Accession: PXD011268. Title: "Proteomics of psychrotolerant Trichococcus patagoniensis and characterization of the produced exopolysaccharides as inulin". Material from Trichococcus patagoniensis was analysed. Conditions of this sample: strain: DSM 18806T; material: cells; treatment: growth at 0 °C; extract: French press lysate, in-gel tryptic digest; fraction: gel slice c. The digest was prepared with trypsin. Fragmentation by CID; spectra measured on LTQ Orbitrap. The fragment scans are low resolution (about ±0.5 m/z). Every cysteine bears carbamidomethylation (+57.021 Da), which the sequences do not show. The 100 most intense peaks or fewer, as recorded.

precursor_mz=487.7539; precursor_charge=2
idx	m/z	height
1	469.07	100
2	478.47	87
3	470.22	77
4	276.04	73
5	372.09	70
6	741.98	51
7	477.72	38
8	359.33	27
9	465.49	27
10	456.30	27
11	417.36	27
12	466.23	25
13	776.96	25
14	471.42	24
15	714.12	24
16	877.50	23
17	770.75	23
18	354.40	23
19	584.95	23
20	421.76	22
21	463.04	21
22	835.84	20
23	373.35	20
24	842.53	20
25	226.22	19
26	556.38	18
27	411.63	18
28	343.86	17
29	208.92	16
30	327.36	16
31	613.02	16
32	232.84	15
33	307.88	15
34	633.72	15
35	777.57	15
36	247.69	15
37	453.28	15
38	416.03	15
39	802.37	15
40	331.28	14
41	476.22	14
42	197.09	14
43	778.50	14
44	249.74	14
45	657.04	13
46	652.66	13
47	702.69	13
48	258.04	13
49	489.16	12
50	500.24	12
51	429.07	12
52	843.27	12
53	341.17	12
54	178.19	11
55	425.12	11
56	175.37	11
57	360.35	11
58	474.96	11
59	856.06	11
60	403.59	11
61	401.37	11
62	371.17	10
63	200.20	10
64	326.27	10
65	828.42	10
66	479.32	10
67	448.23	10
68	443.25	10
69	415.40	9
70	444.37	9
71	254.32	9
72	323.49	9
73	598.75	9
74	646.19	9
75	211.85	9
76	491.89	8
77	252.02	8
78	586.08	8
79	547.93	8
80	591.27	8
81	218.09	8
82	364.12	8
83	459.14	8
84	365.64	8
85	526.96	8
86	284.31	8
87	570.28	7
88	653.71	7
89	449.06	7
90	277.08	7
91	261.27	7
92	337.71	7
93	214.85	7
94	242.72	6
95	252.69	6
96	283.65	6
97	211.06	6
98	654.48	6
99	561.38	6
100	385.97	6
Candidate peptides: {"MTELQPAGK": "95%"}
PTMs: none
Calculated monoisotopic mass: 973.4903 Da
Precursor mass error: +3.1 ppm
Protein's organism: Trichococcus patagoniensis
Precursor neutral mass: 973.493 Da
Stretches of unproven order: T2-L4, P6-G8
Peak annotations: 478.47: precursor-H2O 2+, 372.09: y4, 500.24: y5, 843.27: y8, 828.42: b8